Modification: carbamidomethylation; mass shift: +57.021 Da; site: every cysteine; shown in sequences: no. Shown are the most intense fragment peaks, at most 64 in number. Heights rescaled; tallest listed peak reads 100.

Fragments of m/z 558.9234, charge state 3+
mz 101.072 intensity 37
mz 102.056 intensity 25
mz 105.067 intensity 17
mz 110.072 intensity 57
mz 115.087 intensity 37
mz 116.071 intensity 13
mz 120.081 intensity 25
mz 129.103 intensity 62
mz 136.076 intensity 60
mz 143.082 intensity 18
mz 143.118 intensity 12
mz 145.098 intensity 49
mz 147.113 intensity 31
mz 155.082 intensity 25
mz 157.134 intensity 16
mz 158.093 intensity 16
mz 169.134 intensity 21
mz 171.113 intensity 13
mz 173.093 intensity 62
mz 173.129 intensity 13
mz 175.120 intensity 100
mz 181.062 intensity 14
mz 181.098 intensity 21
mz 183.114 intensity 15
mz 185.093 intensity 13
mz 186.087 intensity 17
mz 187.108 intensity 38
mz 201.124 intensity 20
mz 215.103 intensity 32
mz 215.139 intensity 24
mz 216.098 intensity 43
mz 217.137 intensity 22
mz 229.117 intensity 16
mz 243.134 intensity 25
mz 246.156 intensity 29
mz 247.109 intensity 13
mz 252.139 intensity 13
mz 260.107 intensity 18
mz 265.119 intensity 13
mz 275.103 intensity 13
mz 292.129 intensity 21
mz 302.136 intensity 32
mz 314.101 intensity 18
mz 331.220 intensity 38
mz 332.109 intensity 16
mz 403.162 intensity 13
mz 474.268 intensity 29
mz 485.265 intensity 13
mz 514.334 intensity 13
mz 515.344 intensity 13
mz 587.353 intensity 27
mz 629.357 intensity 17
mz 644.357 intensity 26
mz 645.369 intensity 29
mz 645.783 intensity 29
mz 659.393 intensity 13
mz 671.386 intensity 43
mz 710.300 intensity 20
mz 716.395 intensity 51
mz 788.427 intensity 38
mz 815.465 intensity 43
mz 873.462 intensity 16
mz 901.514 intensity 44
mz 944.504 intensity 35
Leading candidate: AAIEYQMSYDGDRR
Conf.: 90%
Runners-up: none
PTMs: none | Intensity explained: 25% | From protein: 5-aminolevulinate synthase, mitochondrial (alv-1, Q7RVY5) | Measured neutral mass: 1673.748 Da | Residues the ladder does not order: Y5-D10, G11-D12
Interpreted peaks:
175.120	y1
136.076	imm Y
331.220	y2
115.087	a2
101.072	imm Q
645.783	y10^2+
243.134	y4-H2O^2+
102.056	imm E
710.300	y11^2+
143.082	b2
158.093	y1-NH3
485.265	y4-H2O
252.139	y4^2+

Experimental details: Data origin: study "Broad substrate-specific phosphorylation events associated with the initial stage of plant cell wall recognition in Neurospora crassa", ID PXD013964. The sample material stems from Neurospora crassa. Conditions of this sample: strain: FGSC 2489; genotype: wild type; medium: Vogel's salts, pre-grown on 2% sucrose; treatment: cellobiose; dose: 0.5%; time: 2 minute. enzyme=trypsin. Source instrument: Q Exactive.